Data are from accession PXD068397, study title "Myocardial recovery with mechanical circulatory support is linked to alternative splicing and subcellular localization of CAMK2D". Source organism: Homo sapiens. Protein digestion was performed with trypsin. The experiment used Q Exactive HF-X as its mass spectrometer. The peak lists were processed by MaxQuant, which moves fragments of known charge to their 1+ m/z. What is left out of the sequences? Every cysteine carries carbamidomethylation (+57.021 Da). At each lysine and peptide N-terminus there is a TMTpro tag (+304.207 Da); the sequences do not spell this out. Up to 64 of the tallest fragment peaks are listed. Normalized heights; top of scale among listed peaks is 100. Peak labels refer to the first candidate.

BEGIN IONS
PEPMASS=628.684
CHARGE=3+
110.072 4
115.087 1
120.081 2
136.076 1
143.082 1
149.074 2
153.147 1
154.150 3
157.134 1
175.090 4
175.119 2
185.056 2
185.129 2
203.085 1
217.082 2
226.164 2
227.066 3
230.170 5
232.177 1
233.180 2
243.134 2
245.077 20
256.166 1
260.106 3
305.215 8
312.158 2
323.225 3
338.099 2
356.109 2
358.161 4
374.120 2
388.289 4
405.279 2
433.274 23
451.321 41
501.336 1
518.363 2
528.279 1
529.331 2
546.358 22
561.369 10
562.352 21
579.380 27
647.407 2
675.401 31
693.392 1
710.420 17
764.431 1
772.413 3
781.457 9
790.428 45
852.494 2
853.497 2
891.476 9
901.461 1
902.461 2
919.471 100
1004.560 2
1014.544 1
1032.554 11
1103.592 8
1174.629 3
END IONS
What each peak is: 451.321 y1, 226.164 y1²⁺, 579.380 y2, 710.420 y3, 781.457 y4, 852.494 y5, 433.274 b1, 546.358 b2, 675.401 b3, 790.428 b4, 919.471 b5, 1032.554 b6, 1103.592 b7, 1174.629 b8, 561.369 y2-H2O, 562.352 y2-NH3, 693.392 y3-NH3, 764.431 y4-NH3, 529.331 b2-NH3, 772.413 b4-H2O, 901.461 b5-H2O, 1014.544 b6-H2O, 405.279 a1, 518.363 a2, 647.407 a3, 891.476 a5, 1004.560 a6, 115.087 int. AA-CO, 143.082 int. AA, 157.134 int. LA-CO, 175.090 int. AM-CO, 185.129 int. LA, 203.085 int. AM, 217.082 int. ED-CO, 227.066 int. ED-H2O, 243.134 int. LE, 245.077 int. ED, 256.166 int. LAA, 260.106 int. MQ, 356.109 int. EDE-H2O, 358.161 int. LED, 374.120 int. EDE, 305.215 tag ion
Leading candidate: QLEDELAAMQK - near certain, 99%
Calculated mass: 1883.0319 Da | Cleavages seen: 10 of 10 | Taxon: Homo sapiens | Observed mass: 1883.030 Da | Order not fixed by the main ion series: none